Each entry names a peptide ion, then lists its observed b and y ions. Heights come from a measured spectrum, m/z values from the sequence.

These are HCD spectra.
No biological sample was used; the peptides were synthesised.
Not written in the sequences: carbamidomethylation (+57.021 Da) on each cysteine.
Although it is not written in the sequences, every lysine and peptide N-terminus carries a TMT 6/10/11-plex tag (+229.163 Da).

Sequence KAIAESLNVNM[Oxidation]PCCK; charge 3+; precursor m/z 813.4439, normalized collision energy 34
329.74 2.9 (b2++)
348.67 2.9 (y3++)
376.28 16.2 (y1)
386.28 7.4 (b3++)
397.20 23.5 (y4++)
421.80 4.4 (b4++)
470.72 4.4 (y5++)
486.32 19.1 (b5++)
529.83 39.7 (b6++)
536.31 16.2 (y2)
586.38 29.4 (b7++)
587.43 4.4 (b1)
643.40 100.0 (b8++)
658.47 4.4 (b2)
692.93 29.4 (b9++)
696.34 13.2 (y3)
749.95 35.3 (b10++)
771.55 5.9 (b3)
793.39 83.8 (y4)
823.47 7.4 (b11++)
842.59 2.9 (b4)
940.43 4.4 (y5)
971.63 5.9 (b5)
1054.47 4.4 (y6)
1058.66 4.4 (b6)
1171.75 2.9 (b7)
1285.79 5.9 (b8)
1384.86 2.9 (b9)
1467.70 1.5 (y10)
1498.90 1.5 (b10)

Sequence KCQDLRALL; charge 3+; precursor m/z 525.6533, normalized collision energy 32
132.10 4.0 (y1)
245.19 2.0 (y2)
294.22 4.0 (b1++)
374.23 2.0 (b2++)
438.26 3.0 (b3++)
472.32 6.0 (y4)
495.78 100.0 (b4++)
552.32 4.0 (b5++)
585.41 44.0 (y5)
587.43 1.0 (b1)
700.44 3.0 (y6)
722.43 1.0 (b8++)
988.52 2.0 (y8)

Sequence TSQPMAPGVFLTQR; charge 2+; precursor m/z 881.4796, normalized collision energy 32
175.12 33.3 (y1)
331.22 33.3 (b1)
418.25 33.3 (b2)
546.31 91.7 (b3)
664.38 8.3 (y5)
774.40 33.3 (b5)
845.44 58.3 (b6)
917.52 50.0 (y8)
988.56 16.7 (y9)
1098.58 16.7 (b9)
1216.65 100.0 (y11)
1344.71 8.3 (y12)
1358.73 8.3 (b11)
1431.74 25.0 (y13)
1587.84 8.3 (b13)